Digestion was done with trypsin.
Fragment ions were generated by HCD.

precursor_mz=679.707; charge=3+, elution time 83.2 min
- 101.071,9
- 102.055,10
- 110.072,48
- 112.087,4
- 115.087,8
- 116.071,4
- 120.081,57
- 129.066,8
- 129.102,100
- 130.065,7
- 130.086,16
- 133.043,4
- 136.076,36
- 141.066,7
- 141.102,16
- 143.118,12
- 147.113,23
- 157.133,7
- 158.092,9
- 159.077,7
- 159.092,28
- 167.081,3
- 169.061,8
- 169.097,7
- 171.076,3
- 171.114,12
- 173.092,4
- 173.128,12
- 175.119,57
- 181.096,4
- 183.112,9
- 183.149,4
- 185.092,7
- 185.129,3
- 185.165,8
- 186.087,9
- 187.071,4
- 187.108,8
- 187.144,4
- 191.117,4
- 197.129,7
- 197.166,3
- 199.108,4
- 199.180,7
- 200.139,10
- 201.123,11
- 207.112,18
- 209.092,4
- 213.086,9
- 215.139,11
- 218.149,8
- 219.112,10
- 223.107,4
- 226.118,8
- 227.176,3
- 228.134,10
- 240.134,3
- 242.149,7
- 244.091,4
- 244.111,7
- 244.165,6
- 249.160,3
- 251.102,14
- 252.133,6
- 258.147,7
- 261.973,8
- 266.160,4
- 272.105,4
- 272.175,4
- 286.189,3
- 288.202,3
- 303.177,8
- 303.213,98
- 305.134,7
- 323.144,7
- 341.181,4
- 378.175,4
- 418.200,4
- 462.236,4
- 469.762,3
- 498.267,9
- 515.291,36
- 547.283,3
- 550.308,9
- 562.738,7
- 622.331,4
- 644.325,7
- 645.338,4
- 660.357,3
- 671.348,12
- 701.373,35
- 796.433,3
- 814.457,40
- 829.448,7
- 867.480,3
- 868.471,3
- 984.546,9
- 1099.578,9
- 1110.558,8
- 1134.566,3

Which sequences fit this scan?
ANHKVVFAADGILWPDKR, probability 99%

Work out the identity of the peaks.
y2 = 303.213, immonium F = 120.081, y1 = 175.119, immonium H = 110.072, y6 = 814.457, y4 = 515.291, y5 = 701.373, immonium W = 159.092, int. GI = 171.114, int. GI-CO = 143.118, int. FA = 219.112, b5 = 550.308, int. PD = 213.086, y9 = 1099.578, y8 = 984.546, b2 = 186.087, y4-NH3 = 498.267, a2 = 158.092, b11 = 1110.558, b2-NH3 = 169.061, b3 = 323.144, int. IL-CO = 199.180, b3-H2O = 305.134, y4²⁺ = 258.147, int. PD-CO = 185.092, int. AD-CO = 159.077, int. PDK = 341.181, immonium R-NH3 = 112.087, int. HK = 266.160, int. ADG = 244.091, int. AD = 187.071, int. FA-CO = 191.117, b7 = 796.433, b11-NH3²⁺ = 547.283, y2-NH3 = 286.189, b9²⁺ = 469.762, int. IL = 227.176, b8 = 867.480, b13-NH3²⁺ = 660.357

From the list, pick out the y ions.
y1, y2, y4, y5, y6, y8 and y9.